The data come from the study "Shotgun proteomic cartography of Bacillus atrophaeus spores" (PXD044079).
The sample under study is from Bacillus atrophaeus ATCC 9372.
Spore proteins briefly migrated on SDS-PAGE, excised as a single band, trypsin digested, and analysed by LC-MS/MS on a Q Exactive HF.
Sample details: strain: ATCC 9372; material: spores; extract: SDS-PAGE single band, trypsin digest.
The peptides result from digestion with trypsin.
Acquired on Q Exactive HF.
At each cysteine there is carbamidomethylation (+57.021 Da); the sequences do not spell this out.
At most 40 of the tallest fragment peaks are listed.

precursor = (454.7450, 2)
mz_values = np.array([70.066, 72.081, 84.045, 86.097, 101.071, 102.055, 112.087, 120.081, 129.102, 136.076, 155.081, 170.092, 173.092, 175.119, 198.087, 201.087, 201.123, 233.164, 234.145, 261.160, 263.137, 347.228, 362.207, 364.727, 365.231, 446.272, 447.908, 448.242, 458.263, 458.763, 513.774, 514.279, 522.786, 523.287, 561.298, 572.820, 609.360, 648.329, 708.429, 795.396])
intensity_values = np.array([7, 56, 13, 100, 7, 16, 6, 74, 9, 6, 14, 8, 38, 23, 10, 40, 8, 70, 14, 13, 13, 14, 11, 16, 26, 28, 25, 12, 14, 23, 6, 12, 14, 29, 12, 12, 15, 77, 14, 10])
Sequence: LFSDVATR
Reliability: very strong, 99%
Could also be: none close
Modifications: none
Elemental formula: C40H65N11O13
Precursor error: -1.0 ppm
Matched intensity: 57%
Cleavages seen: 5 of 7
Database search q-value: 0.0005
Order not fixed by the main ion series: V5-T7
Interpreted peaks: 72.081: imm V, 86.097: imm L/I, 112.087: imm R-NH3, 120.081: imm F, 155.081: int(AT-H2O), 173.092: int(AT), 175.119: y1+, 233.164: a2+, 261.160: b2+, 446.272: y4+, 561.298: y5+, 648.329: y6+, 795.396: y7+